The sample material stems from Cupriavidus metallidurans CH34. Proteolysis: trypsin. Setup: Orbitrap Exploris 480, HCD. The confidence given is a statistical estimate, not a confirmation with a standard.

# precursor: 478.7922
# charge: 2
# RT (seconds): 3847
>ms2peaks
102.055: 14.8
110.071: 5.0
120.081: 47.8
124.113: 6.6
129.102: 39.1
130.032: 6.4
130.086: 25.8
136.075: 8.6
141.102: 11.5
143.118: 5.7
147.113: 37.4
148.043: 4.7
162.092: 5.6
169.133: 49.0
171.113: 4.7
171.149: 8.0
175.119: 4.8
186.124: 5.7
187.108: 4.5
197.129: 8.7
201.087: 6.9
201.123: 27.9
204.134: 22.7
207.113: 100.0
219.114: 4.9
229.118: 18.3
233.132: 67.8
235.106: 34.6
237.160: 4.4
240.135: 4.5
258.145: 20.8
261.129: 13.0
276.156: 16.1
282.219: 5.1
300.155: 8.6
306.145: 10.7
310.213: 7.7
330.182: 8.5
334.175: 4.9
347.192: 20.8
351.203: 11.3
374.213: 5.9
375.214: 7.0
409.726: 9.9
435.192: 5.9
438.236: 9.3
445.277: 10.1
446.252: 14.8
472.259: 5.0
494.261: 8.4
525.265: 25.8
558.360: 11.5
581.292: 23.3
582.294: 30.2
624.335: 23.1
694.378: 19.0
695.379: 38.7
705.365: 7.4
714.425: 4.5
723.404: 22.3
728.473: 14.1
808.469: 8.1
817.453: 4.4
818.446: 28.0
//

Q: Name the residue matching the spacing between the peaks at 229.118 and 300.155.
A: The match is alanine (A): gap 71.037, residue mass 71.037.

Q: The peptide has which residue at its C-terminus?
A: Lysine [K].

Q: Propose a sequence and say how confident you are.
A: VEAVLAGLGK
Probability: 99%
Alternative assignments: none in contention

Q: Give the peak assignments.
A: 147.11 y1, 204.13 y2, 445.28 y5, 558.36 y6, 728.47 y8, 229.12 b2, 300.16 b3, 129.10 y1-H2O, 130.09 y1-NH3, 186.12 y2-H2O, 187.11 y2-NH3, 201.12 a2, 102.06 E immonium
Probably co-isolated: M[+15.9949]LLSFAEK [z=2] - 261.13 b2, 276.16 y2, 347.19 y3, 374.21 b3, 494.26 y4, 581.29 y5, 694.38 y6